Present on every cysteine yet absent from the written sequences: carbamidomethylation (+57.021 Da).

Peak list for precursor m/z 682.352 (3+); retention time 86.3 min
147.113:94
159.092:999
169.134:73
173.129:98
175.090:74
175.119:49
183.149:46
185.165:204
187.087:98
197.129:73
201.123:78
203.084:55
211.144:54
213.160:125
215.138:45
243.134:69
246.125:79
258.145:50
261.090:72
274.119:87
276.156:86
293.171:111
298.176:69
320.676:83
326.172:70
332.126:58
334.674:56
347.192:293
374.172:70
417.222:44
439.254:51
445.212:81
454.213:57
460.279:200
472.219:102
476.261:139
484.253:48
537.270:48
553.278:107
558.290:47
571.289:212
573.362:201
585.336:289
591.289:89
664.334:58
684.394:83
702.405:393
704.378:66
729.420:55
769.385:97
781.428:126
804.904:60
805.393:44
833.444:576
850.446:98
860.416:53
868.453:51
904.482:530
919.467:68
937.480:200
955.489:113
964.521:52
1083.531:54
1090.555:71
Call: VPTWSPLSSWAMELLAEK (99%)
Modified residues: none | Explained intensity: 74% | Backbone bonds with an ion: 15 of 17
Interpreted peaks:
159.092	imm(W)
833.444	y7+
904.482	y8+
702.405	y6+
347.192	y3+
571.289	b5+
573.362	y5+
937.480	b9-H2O+
460.279	y4+
781.428	b7+
955.489	b9+
553.278	b5-H2O+
472.219	internal PTWS
850.446	b8-H2O+
173.129	internal LS-CO
147.113	y1+
274.119	internal WS
276.156	y2+
684.394	y6-H2O+
445.212	internal AMEL
246.125	internal WS-CO
201.123	internal LS
175.090	internal AM-CO
169.134	a2+
197.129	b2+
261.090	internal ME
1090.555	y9+
374.172	internal MEL
298.176	b3+
243.134	internal EL
332.126	internal AME
203.084	internal AM
211.144	internal PL
868.453	b8+
258.145	y2-H2O+
484.253	b4+
537.270	y9-NH3++
183.149	internal PL-CO
215.138	internal EL-CO
417.222	y7++

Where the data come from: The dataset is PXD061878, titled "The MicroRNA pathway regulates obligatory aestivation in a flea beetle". The sample was taken from Psylliodes chrysocephalus. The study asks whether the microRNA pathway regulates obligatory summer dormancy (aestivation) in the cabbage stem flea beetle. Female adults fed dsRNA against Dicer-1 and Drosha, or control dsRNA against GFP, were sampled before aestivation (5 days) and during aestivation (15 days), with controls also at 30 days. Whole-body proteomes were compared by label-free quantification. Conditions of this sample: material: whole body, adult females (pool of 4). The digesting enzyme was trypsin. Fragmentation: HCD; instrument: Q Exactive.